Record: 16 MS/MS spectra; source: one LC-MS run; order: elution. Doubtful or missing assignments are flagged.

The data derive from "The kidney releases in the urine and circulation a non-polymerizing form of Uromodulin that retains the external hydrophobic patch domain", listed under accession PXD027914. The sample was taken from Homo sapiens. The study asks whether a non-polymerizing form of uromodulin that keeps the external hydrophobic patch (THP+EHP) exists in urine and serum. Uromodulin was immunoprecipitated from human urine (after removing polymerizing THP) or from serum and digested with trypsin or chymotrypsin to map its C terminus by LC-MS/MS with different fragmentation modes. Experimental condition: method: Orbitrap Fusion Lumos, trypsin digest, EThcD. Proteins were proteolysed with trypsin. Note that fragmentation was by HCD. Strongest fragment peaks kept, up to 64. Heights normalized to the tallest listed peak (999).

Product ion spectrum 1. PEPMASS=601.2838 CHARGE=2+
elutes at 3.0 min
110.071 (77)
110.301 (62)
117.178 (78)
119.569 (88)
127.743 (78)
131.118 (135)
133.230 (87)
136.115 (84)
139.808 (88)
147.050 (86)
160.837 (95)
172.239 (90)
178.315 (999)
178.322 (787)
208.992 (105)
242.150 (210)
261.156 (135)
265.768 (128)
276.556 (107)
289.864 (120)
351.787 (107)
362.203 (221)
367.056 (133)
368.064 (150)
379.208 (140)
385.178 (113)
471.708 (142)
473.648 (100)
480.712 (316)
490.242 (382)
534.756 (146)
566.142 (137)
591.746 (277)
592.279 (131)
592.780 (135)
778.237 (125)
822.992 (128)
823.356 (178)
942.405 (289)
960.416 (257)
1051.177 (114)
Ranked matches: unassigned

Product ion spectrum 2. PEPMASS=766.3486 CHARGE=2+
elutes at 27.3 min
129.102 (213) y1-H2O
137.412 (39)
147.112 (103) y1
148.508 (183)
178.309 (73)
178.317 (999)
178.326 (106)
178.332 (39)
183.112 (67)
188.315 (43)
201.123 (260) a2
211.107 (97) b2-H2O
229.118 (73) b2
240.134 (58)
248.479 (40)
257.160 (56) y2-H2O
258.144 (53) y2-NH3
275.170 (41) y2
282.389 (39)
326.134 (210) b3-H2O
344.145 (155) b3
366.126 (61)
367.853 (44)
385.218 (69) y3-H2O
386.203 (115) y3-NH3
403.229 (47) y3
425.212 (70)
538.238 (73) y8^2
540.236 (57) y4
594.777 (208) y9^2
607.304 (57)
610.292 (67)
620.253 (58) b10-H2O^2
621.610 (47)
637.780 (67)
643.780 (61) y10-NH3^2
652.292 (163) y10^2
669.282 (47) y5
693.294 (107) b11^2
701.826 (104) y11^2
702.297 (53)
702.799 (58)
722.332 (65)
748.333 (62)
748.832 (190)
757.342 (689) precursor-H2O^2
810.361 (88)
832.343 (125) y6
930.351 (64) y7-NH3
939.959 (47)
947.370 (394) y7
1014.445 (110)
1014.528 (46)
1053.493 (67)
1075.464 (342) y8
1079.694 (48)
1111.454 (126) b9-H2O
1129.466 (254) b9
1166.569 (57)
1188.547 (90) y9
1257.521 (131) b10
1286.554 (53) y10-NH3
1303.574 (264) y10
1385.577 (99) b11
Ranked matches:
1. EVDLKDYEDQQK with a sodium ion in place of a proton (+21.982 Da) (unlocalised), probability 90%

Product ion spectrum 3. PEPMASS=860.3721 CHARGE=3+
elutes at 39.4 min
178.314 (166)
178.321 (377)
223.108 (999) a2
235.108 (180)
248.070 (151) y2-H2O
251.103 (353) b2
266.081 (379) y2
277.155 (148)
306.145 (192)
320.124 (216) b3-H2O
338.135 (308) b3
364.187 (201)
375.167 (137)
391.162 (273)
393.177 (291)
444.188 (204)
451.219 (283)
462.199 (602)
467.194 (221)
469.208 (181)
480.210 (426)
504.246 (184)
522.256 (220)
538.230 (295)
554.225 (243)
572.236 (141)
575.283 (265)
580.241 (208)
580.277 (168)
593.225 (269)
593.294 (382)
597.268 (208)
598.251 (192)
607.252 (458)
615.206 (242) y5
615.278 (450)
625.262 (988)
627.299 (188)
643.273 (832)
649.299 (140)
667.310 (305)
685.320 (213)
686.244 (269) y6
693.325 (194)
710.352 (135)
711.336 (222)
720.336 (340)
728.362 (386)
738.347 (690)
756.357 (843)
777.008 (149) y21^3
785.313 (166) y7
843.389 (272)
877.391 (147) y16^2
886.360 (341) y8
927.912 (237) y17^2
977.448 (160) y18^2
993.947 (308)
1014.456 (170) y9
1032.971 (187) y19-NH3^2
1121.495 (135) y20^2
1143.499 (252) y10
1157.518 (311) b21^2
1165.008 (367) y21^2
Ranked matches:
1. SYSC[+57.0215]QVTHEGSTVEKTVAPTEC[+57.0215]S with a sodium ion in place of a proton (+21.982 Da); the site is not settled, probability 90%

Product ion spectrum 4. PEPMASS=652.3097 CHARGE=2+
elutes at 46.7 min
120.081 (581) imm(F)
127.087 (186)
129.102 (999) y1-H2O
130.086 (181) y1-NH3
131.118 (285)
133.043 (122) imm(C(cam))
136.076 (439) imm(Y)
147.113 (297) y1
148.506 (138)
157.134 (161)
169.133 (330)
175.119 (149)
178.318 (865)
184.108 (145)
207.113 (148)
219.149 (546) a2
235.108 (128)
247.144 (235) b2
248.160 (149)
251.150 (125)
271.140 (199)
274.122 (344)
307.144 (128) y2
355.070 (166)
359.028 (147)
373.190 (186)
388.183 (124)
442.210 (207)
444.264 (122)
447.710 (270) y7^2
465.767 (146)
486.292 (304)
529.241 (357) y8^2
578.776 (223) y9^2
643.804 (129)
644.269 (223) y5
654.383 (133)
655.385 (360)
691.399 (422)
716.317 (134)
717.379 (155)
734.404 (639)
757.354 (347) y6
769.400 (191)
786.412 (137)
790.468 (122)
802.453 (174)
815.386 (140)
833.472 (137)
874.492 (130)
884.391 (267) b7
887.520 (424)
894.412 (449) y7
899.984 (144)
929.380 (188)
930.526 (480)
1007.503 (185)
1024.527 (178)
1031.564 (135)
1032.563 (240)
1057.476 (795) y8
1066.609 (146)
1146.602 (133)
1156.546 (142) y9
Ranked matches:
1. FVYHLSDLC[+57.0215]K + a sodium ion in place of a proton (+21.982 Da) (site open), probability 90%

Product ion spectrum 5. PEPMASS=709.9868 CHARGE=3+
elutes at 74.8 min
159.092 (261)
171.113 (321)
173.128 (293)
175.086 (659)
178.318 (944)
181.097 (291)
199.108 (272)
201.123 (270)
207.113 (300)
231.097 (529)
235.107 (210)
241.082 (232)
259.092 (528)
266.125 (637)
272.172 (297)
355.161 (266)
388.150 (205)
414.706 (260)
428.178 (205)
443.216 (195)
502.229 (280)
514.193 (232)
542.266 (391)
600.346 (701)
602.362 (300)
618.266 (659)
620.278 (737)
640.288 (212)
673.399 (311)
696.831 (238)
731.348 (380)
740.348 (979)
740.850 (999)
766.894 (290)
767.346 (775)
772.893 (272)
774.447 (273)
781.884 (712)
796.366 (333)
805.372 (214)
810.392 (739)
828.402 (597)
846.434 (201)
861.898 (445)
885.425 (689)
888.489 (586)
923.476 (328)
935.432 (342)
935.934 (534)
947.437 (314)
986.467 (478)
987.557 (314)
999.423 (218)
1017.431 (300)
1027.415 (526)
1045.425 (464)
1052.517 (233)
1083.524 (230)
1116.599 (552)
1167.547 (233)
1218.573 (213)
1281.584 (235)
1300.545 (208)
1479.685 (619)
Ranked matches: none found

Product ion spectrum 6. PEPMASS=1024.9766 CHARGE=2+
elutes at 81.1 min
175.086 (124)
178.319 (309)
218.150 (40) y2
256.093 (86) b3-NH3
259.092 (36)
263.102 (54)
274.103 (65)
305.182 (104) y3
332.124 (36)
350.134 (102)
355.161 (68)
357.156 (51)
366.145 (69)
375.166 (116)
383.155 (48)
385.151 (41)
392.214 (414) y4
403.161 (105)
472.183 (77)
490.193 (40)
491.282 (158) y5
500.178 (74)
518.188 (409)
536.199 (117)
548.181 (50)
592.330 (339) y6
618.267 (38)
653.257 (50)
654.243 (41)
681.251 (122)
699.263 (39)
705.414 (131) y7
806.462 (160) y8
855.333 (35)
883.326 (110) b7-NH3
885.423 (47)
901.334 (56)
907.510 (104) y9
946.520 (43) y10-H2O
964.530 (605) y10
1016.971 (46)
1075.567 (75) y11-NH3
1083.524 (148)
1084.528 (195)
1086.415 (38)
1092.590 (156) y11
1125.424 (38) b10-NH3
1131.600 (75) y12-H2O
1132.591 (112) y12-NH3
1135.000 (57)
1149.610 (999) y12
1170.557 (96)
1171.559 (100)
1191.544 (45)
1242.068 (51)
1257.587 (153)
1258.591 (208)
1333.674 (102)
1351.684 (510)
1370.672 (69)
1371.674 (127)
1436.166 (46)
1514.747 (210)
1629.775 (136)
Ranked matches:
1. GTNYDYWGQGTTLTVSSAK, probability 90%
Calculated monoisotopic mass: 2047.9487 Da
Order not fixed by the main ion series: G1-W7, A18-K19

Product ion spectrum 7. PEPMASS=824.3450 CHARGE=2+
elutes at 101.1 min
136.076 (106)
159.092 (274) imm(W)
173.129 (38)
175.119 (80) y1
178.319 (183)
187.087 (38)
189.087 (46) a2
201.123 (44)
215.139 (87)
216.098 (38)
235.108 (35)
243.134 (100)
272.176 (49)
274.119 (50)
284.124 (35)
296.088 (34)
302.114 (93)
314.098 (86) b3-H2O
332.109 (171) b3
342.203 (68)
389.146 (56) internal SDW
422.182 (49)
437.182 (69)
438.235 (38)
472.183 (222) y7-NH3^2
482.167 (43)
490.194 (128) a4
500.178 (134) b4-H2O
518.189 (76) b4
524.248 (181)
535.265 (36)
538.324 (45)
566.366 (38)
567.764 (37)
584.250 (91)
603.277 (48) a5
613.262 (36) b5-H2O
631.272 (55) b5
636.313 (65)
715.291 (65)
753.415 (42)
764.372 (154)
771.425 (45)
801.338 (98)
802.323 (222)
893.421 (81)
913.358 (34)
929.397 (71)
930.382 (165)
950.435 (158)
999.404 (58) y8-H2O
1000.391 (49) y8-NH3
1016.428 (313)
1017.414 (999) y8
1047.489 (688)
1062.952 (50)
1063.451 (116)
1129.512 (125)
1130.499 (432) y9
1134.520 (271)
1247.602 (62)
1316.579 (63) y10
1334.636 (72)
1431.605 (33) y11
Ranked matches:
1. ESDWLGE[+14.0157]SM[+15.9949]FTC[+57.0215]R, probability 35%

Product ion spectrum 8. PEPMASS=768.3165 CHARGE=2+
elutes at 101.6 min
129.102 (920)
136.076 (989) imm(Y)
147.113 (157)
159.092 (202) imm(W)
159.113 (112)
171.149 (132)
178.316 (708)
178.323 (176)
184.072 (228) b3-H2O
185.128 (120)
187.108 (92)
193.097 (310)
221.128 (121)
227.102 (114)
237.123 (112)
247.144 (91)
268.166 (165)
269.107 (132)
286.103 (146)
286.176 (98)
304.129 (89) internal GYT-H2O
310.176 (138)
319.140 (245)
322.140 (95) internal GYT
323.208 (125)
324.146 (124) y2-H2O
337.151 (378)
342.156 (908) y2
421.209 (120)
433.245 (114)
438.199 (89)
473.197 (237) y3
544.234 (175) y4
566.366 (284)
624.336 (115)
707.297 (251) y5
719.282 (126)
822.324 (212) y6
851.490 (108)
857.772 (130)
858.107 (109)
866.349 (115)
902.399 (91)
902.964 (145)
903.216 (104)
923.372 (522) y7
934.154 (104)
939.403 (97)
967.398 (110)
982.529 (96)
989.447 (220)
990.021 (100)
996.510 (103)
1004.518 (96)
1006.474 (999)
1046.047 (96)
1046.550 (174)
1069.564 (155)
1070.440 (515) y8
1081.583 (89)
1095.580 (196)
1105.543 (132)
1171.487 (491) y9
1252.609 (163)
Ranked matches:
1. GSGYTFTDYAMHW, probability 99%
Calculated monoisotopic mass: 1534.6187 Da
Order not fixed by the main ion series: G1-Y4, H12-W13

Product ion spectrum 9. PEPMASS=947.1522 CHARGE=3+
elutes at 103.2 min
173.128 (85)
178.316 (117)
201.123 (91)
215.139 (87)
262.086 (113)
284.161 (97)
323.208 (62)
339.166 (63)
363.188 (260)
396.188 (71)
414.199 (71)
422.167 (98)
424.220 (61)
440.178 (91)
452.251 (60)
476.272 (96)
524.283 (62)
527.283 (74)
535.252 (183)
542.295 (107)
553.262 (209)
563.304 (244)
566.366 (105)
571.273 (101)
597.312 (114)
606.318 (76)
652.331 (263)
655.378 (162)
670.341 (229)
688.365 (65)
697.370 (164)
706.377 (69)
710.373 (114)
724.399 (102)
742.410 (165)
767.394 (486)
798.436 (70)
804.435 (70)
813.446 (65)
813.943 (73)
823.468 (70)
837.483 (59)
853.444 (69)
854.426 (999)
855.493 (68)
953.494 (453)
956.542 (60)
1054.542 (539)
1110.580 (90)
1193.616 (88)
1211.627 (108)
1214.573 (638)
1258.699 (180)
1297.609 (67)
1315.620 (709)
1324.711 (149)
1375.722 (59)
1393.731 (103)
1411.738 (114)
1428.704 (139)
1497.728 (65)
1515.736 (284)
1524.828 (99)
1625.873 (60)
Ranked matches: unknown

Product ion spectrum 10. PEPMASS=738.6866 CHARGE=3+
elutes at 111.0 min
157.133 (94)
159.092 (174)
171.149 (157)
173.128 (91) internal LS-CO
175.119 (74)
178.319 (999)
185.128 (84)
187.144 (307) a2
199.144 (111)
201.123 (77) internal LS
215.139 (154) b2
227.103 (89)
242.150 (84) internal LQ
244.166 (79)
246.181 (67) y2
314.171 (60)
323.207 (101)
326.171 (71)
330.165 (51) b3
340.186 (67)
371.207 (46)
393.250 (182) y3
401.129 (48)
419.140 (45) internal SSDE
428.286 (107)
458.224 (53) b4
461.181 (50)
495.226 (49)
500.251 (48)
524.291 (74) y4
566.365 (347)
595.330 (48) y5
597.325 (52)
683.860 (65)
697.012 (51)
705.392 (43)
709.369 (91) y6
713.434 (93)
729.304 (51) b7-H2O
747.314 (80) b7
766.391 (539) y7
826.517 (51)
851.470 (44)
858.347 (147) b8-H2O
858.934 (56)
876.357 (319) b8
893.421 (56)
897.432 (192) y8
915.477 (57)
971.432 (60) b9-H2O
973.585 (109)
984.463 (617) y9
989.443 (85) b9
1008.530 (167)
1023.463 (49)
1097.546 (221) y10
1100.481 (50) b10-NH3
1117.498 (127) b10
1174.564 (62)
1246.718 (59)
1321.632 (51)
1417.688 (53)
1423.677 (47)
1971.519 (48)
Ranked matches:
1. TLN[+0.9840]QSSDELQLSMGNAMFVK, probability 95%
Calculated monoisotopic mass: 2213.0344 Da
Order not fixed by the main ion series: T1-L2, S5-D7, V19-K20

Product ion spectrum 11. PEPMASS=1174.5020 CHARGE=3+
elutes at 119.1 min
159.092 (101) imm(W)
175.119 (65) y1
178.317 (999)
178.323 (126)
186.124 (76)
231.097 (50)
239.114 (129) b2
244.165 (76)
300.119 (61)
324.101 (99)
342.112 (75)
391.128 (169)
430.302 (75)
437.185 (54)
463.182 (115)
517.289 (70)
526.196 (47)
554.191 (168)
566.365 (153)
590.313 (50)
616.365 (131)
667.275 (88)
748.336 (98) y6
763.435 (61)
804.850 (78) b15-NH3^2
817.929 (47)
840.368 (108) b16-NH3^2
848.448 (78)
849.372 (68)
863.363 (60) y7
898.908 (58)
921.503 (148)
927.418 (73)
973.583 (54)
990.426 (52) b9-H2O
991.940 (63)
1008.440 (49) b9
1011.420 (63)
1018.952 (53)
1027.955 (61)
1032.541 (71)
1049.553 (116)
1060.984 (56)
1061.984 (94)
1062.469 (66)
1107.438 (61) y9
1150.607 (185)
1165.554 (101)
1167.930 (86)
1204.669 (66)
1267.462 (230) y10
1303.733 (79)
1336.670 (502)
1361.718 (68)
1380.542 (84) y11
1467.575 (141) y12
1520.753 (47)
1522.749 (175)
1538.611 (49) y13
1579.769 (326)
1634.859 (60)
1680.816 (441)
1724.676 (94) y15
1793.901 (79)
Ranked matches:
1. THTN[+0.9840]ISESHPNATFSAVGEASIC[+57.0215]EDDWNSGER via the M+2 peak, probability 90%
Calculated monoisotopic mass: 3518.4917 Da
Order not fixed by the main ion series: T1-H2, T3-H9, P10-V17, G18-E19, E24-D25, W27-E31

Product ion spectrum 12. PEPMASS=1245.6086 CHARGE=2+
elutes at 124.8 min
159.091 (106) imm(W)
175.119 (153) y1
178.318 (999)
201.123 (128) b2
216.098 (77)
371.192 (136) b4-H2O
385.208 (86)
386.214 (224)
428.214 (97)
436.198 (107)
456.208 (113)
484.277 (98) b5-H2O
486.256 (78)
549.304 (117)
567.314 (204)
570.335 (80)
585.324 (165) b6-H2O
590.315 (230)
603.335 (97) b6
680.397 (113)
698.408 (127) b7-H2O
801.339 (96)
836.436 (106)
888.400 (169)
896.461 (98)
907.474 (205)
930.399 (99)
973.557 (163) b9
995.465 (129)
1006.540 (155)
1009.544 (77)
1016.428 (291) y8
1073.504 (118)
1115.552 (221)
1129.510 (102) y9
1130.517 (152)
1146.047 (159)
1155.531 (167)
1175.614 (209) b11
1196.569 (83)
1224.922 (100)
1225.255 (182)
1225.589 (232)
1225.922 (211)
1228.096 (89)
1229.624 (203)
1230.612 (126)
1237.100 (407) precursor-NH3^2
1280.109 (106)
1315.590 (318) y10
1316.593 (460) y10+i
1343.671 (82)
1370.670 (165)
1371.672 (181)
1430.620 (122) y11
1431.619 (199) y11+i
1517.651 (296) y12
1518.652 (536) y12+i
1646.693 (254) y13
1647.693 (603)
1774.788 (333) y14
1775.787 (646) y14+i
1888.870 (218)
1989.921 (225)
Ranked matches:
1. VTSTLTIKESDWLGQSM[+15.9949]FTC[+71.0371]R, probability 70%

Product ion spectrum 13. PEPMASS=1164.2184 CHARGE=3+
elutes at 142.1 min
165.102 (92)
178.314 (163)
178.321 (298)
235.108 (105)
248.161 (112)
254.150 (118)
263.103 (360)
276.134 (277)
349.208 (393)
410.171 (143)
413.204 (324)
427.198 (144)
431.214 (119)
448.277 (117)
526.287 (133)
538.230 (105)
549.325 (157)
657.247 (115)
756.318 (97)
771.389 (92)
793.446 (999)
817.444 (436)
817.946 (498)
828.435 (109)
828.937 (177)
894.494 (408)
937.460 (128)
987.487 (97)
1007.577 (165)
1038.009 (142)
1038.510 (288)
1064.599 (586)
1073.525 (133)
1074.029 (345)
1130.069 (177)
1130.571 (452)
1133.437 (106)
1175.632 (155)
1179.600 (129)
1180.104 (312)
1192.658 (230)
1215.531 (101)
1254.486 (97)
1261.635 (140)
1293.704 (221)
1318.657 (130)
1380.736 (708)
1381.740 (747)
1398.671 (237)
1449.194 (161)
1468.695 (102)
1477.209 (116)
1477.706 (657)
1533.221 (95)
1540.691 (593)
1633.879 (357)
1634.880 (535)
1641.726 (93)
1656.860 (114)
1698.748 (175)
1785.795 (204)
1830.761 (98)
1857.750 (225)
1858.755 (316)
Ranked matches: unknown

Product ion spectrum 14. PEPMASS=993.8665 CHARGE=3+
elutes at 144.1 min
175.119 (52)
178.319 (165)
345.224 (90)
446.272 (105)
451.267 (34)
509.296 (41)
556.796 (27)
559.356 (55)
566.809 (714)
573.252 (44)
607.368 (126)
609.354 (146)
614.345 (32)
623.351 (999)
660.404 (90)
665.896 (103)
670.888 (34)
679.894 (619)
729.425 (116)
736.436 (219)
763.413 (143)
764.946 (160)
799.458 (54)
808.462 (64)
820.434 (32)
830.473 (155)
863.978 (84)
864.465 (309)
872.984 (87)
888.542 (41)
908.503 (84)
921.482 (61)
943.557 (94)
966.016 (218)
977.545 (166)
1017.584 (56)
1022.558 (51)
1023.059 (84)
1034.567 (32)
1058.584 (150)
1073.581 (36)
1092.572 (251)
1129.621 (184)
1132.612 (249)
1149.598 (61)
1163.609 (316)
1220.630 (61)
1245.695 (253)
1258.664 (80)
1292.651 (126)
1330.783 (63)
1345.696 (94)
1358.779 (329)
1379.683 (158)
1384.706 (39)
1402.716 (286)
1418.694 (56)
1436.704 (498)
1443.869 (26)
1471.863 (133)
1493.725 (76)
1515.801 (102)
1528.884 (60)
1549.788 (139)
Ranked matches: no confident match

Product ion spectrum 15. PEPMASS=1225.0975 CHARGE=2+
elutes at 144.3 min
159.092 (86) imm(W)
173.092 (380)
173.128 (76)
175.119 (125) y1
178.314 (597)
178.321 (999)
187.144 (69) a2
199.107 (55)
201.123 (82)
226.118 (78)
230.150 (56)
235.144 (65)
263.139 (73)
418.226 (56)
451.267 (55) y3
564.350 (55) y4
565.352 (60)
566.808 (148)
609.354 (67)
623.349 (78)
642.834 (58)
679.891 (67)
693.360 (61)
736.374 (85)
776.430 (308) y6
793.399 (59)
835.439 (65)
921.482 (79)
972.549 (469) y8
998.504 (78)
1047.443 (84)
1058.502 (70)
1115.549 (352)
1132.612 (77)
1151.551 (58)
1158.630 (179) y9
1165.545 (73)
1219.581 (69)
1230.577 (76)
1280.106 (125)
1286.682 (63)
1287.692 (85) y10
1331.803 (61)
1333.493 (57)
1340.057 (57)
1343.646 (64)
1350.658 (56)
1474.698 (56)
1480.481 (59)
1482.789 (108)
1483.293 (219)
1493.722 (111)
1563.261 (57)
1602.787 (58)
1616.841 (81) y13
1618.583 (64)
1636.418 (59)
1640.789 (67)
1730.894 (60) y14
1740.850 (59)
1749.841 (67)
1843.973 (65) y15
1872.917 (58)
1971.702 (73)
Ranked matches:
1. TIDQ[+0.9840]M[+15.9949]LNSELQ[+0.9840]WPVPDIYLR, probability 55%
2. TIDQ[+0.9840]M[+15.9949]LN[+0.9840]SELQWPVPDIYLR, probability 15%
3. TIDQM[+15.9949]LNSELQ[+0.9840]WPVPDIYLR via the M+1 peak, probability 15%
4. TIDQM[+15.9949]LN[+0.9840]SELQ[+0.9840]WPVPDIYLR, probability 5%

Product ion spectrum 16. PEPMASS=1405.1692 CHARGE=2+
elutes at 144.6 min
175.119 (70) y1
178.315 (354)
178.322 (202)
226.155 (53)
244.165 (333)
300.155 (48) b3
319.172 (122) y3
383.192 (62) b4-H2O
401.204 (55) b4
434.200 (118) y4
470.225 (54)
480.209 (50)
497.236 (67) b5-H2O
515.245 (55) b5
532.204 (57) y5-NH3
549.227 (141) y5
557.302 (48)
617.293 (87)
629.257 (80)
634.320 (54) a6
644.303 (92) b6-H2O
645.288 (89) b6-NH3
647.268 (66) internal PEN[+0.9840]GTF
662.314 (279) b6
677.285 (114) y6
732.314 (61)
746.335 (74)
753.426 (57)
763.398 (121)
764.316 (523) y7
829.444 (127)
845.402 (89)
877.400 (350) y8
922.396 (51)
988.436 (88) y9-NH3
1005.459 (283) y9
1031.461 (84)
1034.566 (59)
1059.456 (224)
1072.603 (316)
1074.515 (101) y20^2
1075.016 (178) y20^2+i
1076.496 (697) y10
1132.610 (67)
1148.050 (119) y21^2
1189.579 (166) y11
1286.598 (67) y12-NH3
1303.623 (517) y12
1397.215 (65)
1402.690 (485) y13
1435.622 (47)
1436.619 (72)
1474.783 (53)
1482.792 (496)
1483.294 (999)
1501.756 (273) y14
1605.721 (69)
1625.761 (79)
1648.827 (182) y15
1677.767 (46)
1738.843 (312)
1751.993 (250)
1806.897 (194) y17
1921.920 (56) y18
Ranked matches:
1. AN[+0.9840]LTNFPEN[+0.9840]GTFVVNIAQLSQDDSGR, probability 95%
Calculated monoisotopic mass: 2808.3202 Da
Order not fixed by the main ion series: A1-L3, P7-E8, G10-T11, S24-G25